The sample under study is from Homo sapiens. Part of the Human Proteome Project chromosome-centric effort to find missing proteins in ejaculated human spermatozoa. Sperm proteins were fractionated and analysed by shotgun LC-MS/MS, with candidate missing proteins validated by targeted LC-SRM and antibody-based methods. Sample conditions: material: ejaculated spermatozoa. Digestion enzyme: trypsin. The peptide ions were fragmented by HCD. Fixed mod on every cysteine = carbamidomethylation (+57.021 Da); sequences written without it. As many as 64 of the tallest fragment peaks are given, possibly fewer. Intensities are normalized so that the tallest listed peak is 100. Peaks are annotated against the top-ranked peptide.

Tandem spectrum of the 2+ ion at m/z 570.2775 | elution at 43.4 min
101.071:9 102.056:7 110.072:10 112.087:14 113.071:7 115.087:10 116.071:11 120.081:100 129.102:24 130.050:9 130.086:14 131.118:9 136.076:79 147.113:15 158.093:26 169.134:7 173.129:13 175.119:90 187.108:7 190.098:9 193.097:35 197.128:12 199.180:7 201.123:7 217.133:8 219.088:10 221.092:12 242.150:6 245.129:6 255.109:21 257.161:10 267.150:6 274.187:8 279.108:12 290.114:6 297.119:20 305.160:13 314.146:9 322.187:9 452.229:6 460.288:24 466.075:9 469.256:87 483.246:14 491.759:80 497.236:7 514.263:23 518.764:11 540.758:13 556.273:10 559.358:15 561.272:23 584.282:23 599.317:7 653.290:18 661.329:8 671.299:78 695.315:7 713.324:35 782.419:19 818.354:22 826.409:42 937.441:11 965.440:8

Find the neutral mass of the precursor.
1138.540 Da, calculated as (m/z − 1.00728) × 2.

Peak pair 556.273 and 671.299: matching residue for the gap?
The gap equals 115.026 and corresponds to aspartate (D), which has a residue mass of 115.027.

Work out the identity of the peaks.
{"y1 +R": 175.12, "y2 +F": 322.19, "y3 +F": 469.26, "y4 +D": 584.28, "y5 +E": 713.32, "y6 +I": 826.41, "y7^2 +R": 491.76, "b2 +[Acetyl]-DR": 314.15, "b4 +IE": 556.27, "b5 +D": 671.30, "b7 +FF": 965.44, "y1-17": 158.09, "y2-17": 305.16, "y3-17": 452.23, "y5-18": 695.32, "y7-17^2": 483.25, "b2-17": 297.12, "b5-18": 653.29, "a1": 130.05, "a7": 937.44, "parent-18^2": 561.27, "internal-RIED": 514.26, "E immonium": 102.06, "R-17 immonium": 112.09, "F immonium": 120.08}

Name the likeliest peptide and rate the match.
[Acetyl]-DRIEDFFR - very strong

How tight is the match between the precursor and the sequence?
Calc. m/z 570.2776, error -0.2 ppm.

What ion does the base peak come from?
mz=120.081; ion=F immonium; description=the immonium ion of phenylalanine

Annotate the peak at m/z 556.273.
Peak m/z 556.273 -> b4: the first 4 residues (DRIE), charge 1+.